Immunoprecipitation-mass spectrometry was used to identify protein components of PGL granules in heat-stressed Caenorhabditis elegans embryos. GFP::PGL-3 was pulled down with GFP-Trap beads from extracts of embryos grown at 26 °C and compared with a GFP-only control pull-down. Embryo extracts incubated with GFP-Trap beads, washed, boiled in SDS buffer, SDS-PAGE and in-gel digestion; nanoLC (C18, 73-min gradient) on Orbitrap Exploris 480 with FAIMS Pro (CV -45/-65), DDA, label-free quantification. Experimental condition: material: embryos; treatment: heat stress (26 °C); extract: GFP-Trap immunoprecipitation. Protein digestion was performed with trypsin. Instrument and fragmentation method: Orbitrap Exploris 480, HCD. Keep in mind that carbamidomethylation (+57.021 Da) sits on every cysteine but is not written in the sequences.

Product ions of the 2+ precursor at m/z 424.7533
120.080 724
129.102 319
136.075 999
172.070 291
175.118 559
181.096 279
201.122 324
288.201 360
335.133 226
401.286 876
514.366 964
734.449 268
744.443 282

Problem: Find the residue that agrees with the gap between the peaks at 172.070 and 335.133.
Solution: Between the peaks lies a gap of 163.063, matching tyrosine (Y), for which the residue mass is 163.063.

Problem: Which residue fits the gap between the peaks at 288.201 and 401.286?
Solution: Spacing 113.085 -> leucine or isoleucine (L/I), residue mass 113.084.

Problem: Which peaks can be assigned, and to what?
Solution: 175.118 -> y1 +R | 288.201 -> y2 +I | 401.286 -> y3 +L | 514.366 -> y4 +L | 734.449 -> y6 +GY | 172.070 -> b2 +NG | 335.133 -> b3 +Y | 136.075 -> imm(Y)

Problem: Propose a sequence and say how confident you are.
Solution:
- NGYLLIR | near certain